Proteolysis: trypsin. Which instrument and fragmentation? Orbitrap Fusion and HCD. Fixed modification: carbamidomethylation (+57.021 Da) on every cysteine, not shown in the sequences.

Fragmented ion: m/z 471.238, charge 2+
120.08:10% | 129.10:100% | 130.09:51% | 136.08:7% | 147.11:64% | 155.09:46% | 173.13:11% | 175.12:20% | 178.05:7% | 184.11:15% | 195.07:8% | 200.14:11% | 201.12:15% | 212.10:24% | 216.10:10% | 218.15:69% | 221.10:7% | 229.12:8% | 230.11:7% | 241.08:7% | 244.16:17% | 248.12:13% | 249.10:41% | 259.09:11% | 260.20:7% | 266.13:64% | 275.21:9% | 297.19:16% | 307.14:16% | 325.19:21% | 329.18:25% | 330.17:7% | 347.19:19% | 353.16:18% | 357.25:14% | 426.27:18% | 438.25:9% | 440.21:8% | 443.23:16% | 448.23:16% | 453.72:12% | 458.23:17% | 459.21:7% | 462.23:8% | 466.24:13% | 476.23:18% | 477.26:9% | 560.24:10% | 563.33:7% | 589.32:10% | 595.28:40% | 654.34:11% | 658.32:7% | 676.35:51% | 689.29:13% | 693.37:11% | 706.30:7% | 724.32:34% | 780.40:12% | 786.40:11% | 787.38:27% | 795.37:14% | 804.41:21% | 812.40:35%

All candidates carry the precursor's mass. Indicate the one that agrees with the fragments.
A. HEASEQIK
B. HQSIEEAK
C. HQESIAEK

The answer is B. Compare the matched b and y ions: 4 for A, 13 for B and 7 for C.

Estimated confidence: confident
Fragment assignments:
- y1, 147.11
- y2, 218.15
- y3, 347.19
- y4, 476.23
- y5, 589.32
- y6, 676.35
- y7, 804.41
- b2, 266.13
- b3, 353.16
- b4, 466.24
- b5, 595.28
- b6, 724.32
- b7, 795.37
- y1-H2O, 129.10
- y1-NH3, 130.09
- y2-H2O, 200.14
- y2-NH3, 201.12
- y3-H2O, 329.18
- y4-H2O, 458.23
- y4-NH3, 459.21
- y7-H2O, 786.40
- y7-NH3, 787.38
- b2-H2O, 248.12
- b2-NH3, 249.10
- b4-H2O, 448.23
- a4, 438.25
- prec-H2O^2, 462.23
- internal QS, 216.10
- internal EE-H2O, 241.08
- internal EE, 259.09